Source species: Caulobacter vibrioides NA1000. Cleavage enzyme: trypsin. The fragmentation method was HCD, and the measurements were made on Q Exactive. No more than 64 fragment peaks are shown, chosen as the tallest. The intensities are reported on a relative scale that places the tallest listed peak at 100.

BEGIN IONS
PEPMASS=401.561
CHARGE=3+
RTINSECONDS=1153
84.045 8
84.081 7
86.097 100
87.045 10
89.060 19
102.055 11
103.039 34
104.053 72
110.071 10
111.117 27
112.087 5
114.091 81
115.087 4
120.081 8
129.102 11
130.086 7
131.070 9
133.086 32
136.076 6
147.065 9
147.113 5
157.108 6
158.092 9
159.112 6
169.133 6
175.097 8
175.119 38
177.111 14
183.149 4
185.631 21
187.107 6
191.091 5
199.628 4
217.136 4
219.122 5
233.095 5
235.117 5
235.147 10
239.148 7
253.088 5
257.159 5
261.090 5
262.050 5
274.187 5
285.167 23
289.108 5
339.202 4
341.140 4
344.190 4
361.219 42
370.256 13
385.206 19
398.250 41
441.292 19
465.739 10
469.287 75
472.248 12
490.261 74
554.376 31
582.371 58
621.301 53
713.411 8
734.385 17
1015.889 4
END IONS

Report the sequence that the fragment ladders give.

With a charge of 3+, the precursor at m/z 401.561 amounts to 1201.661 Da as a neutral molecule.

Reading the y ions from the C-terminus, with water plus a proton (19.018) as the start:
y1 175.119: +156.101 = R
y2 274.187: +99.068 = V
y3 361.219: +87.032 = S
y4 490.261: +129.042 = E
y5 621.301: +131.040 = M
y6 734.385: +113.084 = L/I
What remains between the final y ion and the whole peptide (MH+)? 468.28 = an unassigned stretch

Reading from the N-terminal end, the b series starts at a proton (1.007):
b2 285.167: +284.160 = a gap, perhaps Q + R
b3 398.250: +113.083 = L/I
b4 469.287: +71.037 = A
b5 582.371: +113.084 = L/I
b6 713.411: +131.040 = M

These steps get as far as (284.160 Da)LALMESVR, leaving the gaps open. Read L as L or I.

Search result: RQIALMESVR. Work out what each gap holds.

284.160: RQ, 284.160 by calculation
Calculated mass 1201.660 Da; observed 1201.661 Da.

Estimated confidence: 99%
Peaks accounted for:
* 86.097 = imm(L/I)
* 469.287 = b4
* 490.261 = y4
* 104.053 = imm(M)
* 582.371 = b5
* 621.301 = y5
* 361.219 = y3
* 398.250 = b3
* 175.119 = y1
* 554.376 = a5
* 285.167 = b2
* 441.292 = a4
* 734.385 = y6
* 370.256 = a3
* 472.248 = y4-H2O
* 102.055 = imm(E)
* 235.147 = b4^2
* 158.092 = y1-NH3
* 713.411 = b6
* 84.045 = imm(E-H2O)
* 187.107 = int. SV
* 157.108 = y1-H2O
* 159.112 = int. SV-CO
* 257.159 = y2-NH3
* 112.087 = imm(R-NH3)
* 233.095 = int. ME-CO
* 274.187 = y2
* 261.090 = int. ME
* 199.628 = b3^2
* 344.190 = y3-NH3